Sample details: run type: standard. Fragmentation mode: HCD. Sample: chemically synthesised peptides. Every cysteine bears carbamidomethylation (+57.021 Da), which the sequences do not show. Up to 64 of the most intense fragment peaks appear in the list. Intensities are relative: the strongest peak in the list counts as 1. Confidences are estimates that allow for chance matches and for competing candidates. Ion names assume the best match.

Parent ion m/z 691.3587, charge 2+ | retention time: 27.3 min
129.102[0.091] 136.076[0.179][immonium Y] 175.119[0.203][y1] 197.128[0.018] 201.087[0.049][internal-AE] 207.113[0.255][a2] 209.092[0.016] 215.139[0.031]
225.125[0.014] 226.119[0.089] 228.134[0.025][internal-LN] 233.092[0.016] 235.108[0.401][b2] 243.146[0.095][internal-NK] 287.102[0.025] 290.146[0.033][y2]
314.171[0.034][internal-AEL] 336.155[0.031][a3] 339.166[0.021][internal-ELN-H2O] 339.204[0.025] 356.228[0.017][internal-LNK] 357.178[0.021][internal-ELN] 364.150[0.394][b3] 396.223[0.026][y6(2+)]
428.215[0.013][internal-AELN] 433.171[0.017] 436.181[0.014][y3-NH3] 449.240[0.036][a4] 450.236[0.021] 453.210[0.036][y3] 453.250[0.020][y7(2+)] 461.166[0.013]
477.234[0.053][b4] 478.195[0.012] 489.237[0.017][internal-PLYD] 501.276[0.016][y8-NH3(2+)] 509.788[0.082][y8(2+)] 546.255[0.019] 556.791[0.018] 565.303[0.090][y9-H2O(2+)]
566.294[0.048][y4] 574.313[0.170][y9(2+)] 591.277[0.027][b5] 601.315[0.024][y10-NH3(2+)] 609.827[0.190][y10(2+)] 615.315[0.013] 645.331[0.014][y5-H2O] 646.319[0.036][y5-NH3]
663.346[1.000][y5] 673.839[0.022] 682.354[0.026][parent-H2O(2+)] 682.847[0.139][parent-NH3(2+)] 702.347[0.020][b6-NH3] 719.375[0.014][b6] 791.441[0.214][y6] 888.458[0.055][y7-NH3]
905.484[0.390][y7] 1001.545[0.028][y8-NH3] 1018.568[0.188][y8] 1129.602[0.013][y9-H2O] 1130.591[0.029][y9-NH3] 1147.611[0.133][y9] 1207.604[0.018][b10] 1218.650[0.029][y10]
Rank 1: YAELNKPLYDR - 99%
Intensity explained: 92%; Measured neutral mass: 1380.703 Da; Order taken from the database: none